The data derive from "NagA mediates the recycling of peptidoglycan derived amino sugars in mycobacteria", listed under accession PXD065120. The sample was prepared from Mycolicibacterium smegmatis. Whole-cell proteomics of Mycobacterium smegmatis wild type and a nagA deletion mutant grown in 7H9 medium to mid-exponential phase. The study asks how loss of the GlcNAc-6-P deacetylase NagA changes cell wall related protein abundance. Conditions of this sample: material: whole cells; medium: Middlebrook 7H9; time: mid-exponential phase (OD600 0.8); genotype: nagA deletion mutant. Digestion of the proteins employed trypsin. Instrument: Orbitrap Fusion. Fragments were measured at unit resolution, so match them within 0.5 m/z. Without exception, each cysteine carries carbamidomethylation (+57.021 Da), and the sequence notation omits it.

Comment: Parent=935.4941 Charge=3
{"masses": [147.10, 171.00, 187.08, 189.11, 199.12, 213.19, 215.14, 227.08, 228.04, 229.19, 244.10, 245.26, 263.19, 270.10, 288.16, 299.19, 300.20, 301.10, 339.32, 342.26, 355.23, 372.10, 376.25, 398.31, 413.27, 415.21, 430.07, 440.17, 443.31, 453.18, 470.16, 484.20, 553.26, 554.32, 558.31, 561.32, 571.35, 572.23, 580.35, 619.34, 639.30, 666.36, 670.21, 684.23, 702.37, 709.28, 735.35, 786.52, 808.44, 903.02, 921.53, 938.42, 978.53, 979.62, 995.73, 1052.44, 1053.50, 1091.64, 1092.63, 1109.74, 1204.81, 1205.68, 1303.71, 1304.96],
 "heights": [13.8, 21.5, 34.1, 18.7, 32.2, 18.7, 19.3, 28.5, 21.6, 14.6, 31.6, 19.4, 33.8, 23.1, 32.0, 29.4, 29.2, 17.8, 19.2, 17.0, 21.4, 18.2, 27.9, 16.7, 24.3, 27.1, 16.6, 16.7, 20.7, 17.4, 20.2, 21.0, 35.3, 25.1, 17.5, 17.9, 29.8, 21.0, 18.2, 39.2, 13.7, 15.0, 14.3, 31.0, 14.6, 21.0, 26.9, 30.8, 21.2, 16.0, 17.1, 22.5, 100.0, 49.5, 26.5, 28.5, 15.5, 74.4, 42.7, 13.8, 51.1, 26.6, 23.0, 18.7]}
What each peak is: 147.10 (y1), 244.10 (y2), 580.35 (y5), 709.28 (y6), 355.23 (y6++), 808.44 (y7), 921.53 (y8), 978.53 (y9), 1091.64 (y10), 1204.81 (y11), 1303.71 (y12), 938.42 (y18++), 995.73 (y19++), 1052.44 (y20++), 189.11 (b2), 702.37 (b7), 171.00 (b2-H2O), 571.35 (b6-H2O), 561.32 (a6), 227.08 (y2-NH3 or y4++), 979.62 (y9 iso1), 1092.63 (y10 iso1), 1205.68 (y11 iso1)
Potential peptides:
1. STGETLLIDAANDAEVIIGLVEQHAPK, firm, 99%
Mods: none; Share of listed intensity explained: 44%; Backbone bonds with an ion: 14 of 26; Neutral mass: 2803.460 Da; Residues the ladder does not order: S1-T2, G3-L7, A10-E15, Q23-A25